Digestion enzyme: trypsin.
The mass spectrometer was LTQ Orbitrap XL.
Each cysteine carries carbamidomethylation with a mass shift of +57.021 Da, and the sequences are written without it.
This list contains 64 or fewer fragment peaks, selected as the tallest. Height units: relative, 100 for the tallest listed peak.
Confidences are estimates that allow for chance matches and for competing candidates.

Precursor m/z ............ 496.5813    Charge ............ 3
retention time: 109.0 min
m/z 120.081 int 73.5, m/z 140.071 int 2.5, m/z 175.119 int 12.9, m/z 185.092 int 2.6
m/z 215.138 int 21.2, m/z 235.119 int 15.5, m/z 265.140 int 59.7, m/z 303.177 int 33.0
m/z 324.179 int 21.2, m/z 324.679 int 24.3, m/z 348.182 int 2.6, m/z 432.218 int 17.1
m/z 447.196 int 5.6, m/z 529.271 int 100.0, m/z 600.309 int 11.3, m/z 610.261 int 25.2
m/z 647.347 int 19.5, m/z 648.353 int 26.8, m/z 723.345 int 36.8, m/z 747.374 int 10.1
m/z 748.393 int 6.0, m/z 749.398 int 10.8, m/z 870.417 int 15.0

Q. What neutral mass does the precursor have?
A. (m/z − 1.00728) × 3 = 1486.722 Da.

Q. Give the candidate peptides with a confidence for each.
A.
  ETPHYIFAPEQR (confidence 99%)

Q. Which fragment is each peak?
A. {"120.081": "F immonium", "175.119": "y1", "235.119": "internal-PH", "265.140": "y4(2+)", "303.177": "y2", "432.218": "y3", "447.196": "b4-H2O", "529.271": "y4", "600.309": "y5", "610.261": "b5-H2O", "723.345": "b6-H2O", "747.374": "y6", "870.417": "b7-H2O"}

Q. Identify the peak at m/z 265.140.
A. m/z 265.140 is assigned as y4(2+), that is, the last 4 residues (PEQR), charge 2+.

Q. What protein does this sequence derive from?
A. Glucose-6-phosphate 1-dehydrogenase (zwfA, Q88P31), residues 352 to 363.

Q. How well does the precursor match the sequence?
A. Theoretical m/z 496.5808; mass error +1.1 ppm.